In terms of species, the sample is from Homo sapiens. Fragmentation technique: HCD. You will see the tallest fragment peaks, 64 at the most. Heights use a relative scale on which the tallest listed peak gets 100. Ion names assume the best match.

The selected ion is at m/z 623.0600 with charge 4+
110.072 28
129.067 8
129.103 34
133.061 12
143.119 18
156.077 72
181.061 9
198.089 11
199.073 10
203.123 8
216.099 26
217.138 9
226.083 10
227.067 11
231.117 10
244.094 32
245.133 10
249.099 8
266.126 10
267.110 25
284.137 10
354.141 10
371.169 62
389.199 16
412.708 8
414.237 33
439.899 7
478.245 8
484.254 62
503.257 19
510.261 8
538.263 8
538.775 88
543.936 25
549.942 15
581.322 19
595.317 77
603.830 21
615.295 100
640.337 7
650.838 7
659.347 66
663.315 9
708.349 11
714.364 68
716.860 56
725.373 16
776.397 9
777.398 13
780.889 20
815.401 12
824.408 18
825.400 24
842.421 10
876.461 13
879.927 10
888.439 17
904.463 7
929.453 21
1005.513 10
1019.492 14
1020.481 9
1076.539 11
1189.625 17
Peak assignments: 156.08 y1 +H, 284.14 y2 +Q, 371.17 y3 +S, 484.25 y4 +L, 615.30 y5 +M, 714.36 y6 +V, 842.42 y7 +Q, 929.45 y8 +S, 414.24 b4, 640.34 b6 +PE, 777.40 b7 +H, 389.20 b7²⁺, 876.46 b8 +V, 1005.51 b9 +E, 503.26 b9²⁺, 1076.54 b10 +A, 538.78 b10²⁺, 1189.63 b11 +L, 595.32 b11²⁺, 659.35 b12²⁺ +Q, 439.90 b12³⁺, 716.86 b13²⁺ +D, 478.25 b13³⁺, 780.89 b14²⁺ +Q, 824.41 b15²⁺ +S, 549.94 b15³⁺, 888.44 b16²⁺ +Q, 266.13 y2-H2O, 267.11 y2-NH3, 354.14 y3-NH3, 825.40 y7-NH3, 412.71 y7-H2O²⁺, 650.84 b12-NH3²⁺, 708.35 b13-NH3²⁺, 815.40 b15-H2O²⁺, 879.93 b16-NH3²⁺, 143.12 a2, 198.09 int. QS-H2O, 203.12 int. VM-CO, 216.10 int. QS, 217.14 int. ML-CO, 231.12 int. VM, 244.09 int. QD, 245.13 int. ML, 663.32 int. PEHVEA, 110.07 imm H
Suggested sequence: GLKDPEHVEALQDQSQVMLSQH - 99%
Calculated mass: 2488.2016 Da | Mass error: +3.7 ppm | Matched intensity: 83% | Protein match: Photoreceptor-specific nuclear receptor (NR2E3, Q9Y5X4) | Position in protein: 335-356 | Residues whose order the peaks leave open: G1-D4, P5-E6